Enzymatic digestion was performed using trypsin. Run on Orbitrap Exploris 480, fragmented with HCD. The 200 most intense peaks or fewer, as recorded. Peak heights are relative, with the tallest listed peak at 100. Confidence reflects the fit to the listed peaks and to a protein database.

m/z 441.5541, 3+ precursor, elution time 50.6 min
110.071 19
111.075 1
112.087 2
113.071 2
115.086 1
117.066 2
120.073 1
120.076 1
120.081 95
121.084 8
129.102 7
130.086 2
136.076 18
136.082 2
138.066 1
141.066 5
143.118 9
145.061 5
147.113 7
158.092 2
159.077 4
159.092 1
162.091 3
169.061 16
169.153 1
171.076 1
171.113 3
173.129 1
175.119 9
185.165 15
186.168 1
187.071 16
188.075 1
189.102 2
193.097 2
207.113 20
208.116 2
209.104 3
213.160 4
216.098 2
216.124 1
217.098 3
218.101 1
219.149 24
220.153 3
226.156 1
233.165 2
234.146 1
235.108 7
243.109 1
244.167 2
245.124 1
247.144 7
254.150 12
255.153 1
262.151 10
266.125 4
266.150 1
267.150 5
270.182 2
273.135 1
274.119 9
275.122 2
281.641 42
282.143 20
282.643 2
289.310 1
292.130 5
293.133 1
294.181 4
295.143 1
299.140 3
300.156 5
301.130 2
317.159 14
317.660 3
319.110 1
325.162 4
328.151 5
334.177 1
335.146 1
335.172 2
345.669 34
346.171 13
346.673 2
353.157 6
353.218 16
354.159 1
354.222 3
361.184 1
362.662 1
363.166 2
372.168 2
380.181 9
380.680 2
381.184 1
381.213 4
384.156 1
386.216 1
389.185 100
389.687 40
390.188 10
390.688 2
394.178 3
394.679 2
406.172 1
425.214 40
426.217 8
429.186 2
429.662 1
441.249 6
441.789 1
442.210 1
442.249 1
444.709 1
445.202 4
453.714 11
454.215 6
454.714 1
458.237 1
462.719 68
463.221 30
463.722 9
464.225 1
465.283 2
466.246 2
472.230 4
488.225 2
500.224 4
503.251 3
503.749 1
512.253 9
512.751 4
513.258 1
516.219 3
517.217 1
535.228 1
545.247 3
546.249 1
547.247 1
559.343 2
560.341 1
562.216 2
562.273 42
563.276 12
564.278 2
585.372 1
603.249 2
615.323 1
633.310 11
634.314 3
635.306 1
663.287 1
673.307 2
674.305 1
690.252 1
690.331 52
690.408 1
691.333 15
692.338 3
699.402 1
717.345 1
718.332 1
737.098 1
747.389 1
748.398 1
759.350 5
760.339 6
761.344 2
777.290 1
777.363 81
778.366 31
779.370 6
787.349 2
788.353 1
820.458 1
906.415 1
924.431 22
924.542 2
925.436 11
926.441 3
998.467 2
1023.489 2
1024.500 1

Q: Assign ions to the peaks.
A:
- 110.071: immonium H
- 111.075: immonium H isotope
- 112.087: immonium R-NH3
- 117.066: int(SG-CO)
- 120.081: immonium F
- 121.084: immonium F isotope
- 136.076: immonium Y
- 143.118: int(GL-CO)
- 145.061: int(SG)
- 158.092: y1-NH3
- 159.077: a2
- 169.061: b2-H2O
- 171.113: int(GL)
- 175.119: y1
- 185.165: int(LV-CO)
- 186.168: int(LV-CO) isotope
- 187.071: b2
- 188.075: b2 isotope
- 207.113: int(FS-CO)
- 208.116: int(FS-CO) isotope
- 209.104: int(AH)
- 213.160: int(LV)
- 216.098: int(SGA)
- 217.098: int(FS-H2O)
- 219.149: int(VF-CO)
- 220.153: int(VF-CO) isotope
- 235.108: int(FS)
- 245.124: y2-NH3
- 247.144: int(VF)
- 262.151: y2
- 266.125: int(GAH)
- 270.182: int(GLV)
- 273.135: int(HY-CO)
- 274.119: int(FSG-H2O)
- 275.122: int(FSG-H2O) isotope
- 281.641: y4++
- 282.143: y4++ isotope
- 282.643: y4++ 2nd isotope
- 292.130: int(FSG)
- 293.133: int(FSG) isotope
- 300.156: b3
- 301.130: int(HY)
- 317.159: y5++
- 317.660: y5++ isotope
- 334.177: int(VFS)
- 345.669: y6++
- 346.171: y6++ isotope
- 346.673: y6++ 2nd isotope
- 353.157: int(SGAH)
- 354.159: int(SGAH) isotope
- 363.166: int(FSGA)
- 372.168: int(AHY)
- 380.181: y7-H2O++
- 380.680: y7-H2O++ isotope
- 381.184: y7-H2O++ 2nd isotope
- 381.213: b4-H2O
- 389.185: y7++
- 389.687: y7++ isotope
- 390.188: y7++ 2nd isotope
- 390.688: y7++ 3rd isotope
- 425.214: y3
- 426.217: y3 isotope
- 429.186: int(GAHY)
- 453.714: y8-H2O++
- 454.215: y8-H2O++ isotope
- 454.714: y8-H2O++ 2nd isotope
- 462.719: y8++
- 463.221: y8++ isotope
- 463.722: y8++ 2nd isotope
- 464.225: y8++ 3rd isotope
- 503.251: y9-H2O++
- 503.749: y9-H2O++ isotope
- 512.253: y9++
- 512.751: y9++ isotope
- 513.258: y9++ 2nd isotope
- 545.247: y4-NH3
- 546.249: y4-NH3 isotope
- 562.273: y4
- 563.276: y4 isotope
- 564.278: y4 2nd isotope
- 633.310: y5
- 634.314: y5 isotope
- 673.307: y6-NH3
- 674.305: y6-NH3 isotope
- 690.331: y6
- 691.333: y6 isotope
- 692.338: y6 2nd isotope
- 759.350: y7-H2O
- 760.339: y7-NH3
- 761.344: y7-NH3 isotope
- 777.363: y7
- 778.366: y7 isotope
- 779.370: y7 2nd isotope
- 906.415: y8-H2O
- 924.431: y8
- 925.436: y8 isotope
- 926.441: y8 2nd isotope

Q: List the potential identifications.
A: EGLVFSGAHYSR, confident, 99%

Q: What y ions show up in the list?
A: y1, y2, y3, y4, y5, y6, y7, y8 and y9.

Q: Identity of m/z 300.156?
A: m/z 300.156 represents b3, namely the first 3 residues (EGL), charge 1+.

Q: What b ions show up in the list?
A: b2 and b3.

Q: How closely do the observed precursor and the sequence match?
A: The deviation from the calculated m/z of 441.5544 is -0.8 ppm.